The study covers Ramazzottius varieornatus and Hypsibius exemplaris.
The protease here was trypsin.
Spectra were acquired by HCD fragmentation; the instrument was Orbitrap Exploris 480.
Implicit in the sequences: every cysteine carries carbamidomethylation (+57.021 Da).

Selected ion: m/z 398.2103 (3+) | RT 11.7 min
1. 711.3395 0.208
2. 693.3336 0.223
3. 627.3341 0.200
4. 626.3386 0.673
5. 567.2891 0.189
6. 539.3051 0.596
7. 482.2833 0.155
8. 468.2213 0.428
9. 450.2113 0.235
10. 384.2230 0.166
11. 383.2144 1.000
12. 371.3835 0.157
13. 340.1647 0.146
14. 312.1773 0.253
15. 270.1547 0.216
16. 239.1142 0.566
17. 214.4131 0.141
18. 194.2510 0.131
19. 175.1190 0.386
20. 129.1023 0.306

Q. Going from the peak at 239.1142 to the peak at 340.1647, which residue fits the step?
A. That is a gap of 101.0505, so it matches threonine (T) (residue mass 101.0477).

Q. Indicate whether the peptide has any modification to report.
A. No, none.

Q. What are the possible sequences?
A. THTQVSGVAHR (confidence 0.99)

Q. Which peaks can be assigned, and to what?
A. y1 = 175.1190, y2 = 312.1773, y3 = 383.2144, y4 = 482.2833, y5 = 539.3051, y5^2 = 270.1547, y6 = 626.3386, b2 = 239.1142, b3 = 340.1647, b4 = 468.2213, b5 = 567.2891, b7 = 711.3395, b4-18 = 450.2113, b7-18 = 693.3336